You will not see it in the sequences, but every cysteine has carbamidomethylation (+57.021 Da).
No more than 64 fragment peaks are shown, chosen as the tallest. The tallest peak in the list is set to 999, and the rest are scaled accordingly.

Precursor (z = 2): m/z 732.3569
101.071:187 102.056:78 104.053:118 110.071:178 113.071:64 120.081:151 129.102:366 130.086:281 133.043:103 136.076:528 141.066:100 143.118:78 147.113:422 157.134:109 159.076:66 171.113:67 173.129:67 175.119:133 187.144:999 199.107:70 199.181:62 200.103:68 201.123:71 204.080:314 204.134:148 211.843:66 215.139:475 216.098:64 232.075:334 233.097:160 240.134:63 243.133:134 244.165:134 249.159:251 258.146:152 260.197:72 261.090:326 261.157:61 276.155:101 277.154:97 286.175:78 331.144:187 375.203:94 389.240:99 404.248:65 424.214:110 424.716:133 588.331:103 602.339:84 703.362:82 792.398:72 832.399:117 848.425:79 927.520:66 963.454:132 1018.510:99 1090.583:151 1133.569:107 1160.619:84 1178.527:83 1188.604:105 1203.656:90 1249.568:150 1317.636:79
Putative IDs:
1. TIASQMEDAQLEK (very strong)
Calculated mass: 1462.6974 Da
Precursor mass error: +1.3 ppm
Explained intensity: 41%
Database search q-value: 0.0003
Peak identities: 147.11 (y1), 276.16 (y2), 389.24 (y3), 588.33 (y5), 703.36 (y6), 832.40 (y7), 963.45 (y8), 1178.53 (y10), 1249.57 (y11), 215.14 (b2), 286.18 (b3), 129.10 (y1-H2O), 130.09 (y1-NH3), 258.15 (y2-H2O), 187.14 (a2), 101.07 (imm(Q)), 102.06 (imm(E)), 104.05 (imm(M))

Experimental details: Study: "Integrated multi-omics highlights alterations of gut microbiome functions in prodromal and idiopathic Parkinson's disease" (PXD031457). Recorded for this sample: organism: human gut metagenome; material: feces. Proteolysis: trypsin. Acquired on Q Exactive HF.